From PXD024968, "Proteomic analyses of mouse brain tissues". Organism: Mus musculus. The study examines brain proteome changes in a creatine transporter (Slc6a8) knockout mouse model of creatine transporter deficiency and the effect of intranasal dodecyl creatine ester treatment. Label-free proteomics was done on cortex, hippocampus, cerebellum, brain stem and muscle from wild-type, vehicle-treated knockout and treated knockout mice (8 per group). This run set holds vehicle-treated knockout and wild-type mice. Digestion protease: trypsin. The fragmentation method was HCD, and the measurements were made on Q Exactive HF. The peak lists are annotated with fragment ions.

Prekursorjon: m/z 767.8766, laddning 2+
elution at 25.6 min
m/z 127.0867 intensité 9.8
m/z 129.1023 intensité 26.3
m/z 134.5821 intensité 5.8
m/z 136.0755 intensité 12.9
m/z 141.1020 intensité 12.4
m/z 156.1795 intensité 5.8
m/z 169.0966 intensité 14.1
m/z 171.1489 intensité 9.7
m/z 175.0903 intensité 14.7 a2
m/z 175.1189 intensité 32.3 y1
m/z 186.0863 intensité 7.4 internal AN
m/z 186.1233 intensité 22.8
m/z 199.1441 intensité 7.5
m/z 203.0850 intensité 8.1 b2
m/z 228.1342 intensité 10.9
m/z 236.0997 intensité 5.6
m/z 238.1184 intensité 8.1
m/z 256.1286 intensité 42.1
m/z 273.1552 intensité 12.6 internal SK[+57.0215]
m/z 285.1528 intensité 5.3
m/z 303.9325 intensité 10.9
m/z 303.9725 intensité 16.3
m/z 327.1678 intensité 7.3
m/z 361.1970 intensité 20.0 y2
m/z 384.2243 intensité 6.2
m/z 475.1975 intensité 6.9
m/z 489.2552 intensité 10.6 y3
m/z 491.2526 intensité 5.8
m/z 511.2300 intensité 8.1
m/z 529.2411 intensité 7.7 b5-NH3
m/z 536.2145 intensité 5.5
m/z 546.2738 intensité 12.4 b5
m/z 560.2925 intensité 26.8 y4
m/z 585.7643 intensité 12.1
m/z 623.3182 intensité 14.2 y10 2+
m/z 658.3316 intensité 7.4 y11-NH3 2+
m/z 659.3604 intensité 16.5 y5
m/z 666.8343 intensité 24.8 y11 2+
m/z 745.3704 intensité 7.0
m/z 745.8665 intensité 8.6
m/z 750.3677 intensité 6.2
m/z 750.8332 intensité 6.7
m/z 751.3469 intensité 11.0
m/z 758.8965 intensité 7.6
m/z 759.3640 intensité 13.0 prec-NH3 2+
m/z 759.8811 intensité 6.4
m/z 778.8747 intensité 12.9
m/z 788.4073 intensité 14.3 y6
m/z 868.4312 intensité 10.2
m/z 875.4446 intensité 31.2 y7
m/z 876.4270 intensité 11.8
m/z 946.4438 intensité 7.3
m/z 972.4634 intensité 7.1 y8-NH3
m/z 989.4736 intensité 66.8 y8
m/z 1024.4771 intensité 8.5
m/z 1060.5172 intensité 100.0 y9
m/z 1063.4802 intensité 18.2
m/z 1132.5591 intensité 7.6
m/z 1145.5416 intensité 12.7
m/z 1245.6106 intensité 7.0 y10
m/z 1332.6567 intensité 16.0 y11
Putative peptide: AMSK[+57.0215]ANSEVAQWR (prob. 0.90)
Monoisotopic mass: 1533.7358 Da
Precursor error: +1.8 ppm
Intensity explained: 53%
Neutral mass: 1533.739 Da